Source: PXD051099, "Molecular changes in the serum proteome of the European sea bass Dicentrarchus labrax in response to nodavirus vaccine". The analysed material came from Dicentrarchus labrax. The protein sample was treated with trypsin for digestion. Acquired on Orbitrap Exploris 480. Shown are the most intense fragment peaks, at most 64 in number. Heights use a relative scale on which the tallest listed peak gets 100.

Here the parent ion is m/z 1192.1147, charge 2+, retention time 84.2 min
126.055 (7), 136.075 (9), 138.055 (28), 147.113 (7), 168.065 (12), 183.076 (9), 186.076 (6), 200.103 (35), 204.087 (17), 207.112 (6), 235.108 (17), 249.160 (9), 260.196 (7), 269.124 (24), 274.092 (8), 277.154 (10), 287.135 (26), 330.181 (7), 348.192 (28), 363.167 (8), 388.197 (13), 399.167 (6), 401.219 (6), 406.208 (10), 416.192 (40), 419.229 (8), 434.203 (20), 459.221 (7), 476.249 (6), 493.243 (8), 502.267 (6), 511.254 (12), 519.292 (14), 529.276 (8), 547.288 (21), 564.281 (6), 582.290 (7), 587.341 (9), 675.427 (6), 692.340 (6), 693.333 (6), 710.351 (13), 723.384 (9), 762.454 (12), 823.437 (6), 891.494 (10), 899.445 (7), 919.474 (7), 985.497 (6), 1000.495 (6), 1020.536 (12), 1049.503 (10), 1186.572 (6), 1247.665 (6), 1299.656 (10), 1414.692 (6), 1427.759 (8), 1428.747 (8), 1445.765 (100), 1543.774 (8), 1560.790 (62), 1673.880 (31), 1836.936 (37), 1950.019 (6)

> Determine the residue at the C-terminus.
Residue: lysine (K).

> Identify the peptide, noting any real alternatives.
AQSFIYIDPTNIEESKTWLK
Reliability: secure

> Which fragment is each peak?
136.075 Imm-Y, 147.113 y1+, 183.076 b2-NH3+, 200.103 b2+, 207.112 internal-SF-CO, 235.108 internal-SF, 249.160 internal-IY-CO, 260.196 y2+, 269.124 b3-H2O+, 277.154 internal-IY, 287.135 b3+, 330.181 internal-SFI-H2O, 348.192 internal-SFI, 363.167 internal-QSF, 401.219 internal-TWL, 406.208 a4+, 416.192 b4-H2O+, 434.203 b4+, 476.249 internal-QSFI, 511.254 internal-SFIY, 519.292 a5+, 529.276 b5-H2O+, 547.288 b5+, 692.340 b6-H2O+, 710.351 b6+, 723.384 y12++, 762.454 y6+, 823.437 b7+, 891.494 y7+, 1020.536 y8+, 1247.665 y10+, 1427.759 y12-H2O+, 1428.747 y12-NH3+, 1445.765 y12+, 1543.774 y13-NH3+, 1560.790 y13+, 1673.880 y14+, 1950.019 y16+